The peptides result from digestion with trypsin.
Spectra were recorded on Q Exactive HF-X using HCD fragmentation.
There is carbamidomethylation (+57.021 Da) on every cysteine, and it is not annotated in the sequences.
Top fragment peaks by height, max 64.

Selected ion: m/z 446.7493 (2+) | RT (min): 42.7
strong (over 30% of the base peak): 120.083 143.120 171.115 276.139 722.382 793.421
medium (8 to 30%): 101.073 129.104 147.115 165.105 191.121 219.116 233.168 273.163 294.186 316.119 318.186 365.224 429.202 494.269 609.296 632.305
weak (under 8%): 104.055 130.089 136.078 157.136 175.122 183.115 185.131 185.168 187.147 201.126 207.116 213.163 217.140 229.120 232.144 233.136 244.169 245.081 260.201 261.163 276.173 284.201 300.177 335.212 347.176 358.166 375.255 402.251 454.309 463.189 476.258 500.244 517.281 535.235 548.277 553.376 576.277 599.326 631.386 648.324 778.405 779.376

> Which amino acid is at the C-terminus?
Lysine [K].

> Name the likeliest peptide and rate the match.
VALDEAFK - 99%

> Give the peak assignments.
F immonium 120.083; y1-H2O 129.104; y1-NH3 130.089; a2 143.120; y1 147.115; internal AL-CO 157.136; b2 171.115; internal AL 185.131; internal AF-CO 191.121; internal LD-CO 201.126; internal AF 219.116; internal LD 229.120; internal DE 245.081; y2-H2O 276.173; b3 284.201; y2 294.186; internal DEA 316.119; internal LDE 358.166; y3 365.224; internal ALDE 429.202; internal DEAF 463.189; y4-H2O 476.258; y4 494.269; y5 609.296; y6 722.382; y7 793.421

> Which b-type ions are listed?
b2 and b3.

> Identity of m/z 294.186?
Peak at m/z 294.186, assigned y2: the last 2 residues (FK), charge 1+.

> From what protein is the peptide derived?
Trigger factor (tig, A0A1D2L5E3, Brochothrix thermosphacta), residues 26 to 33.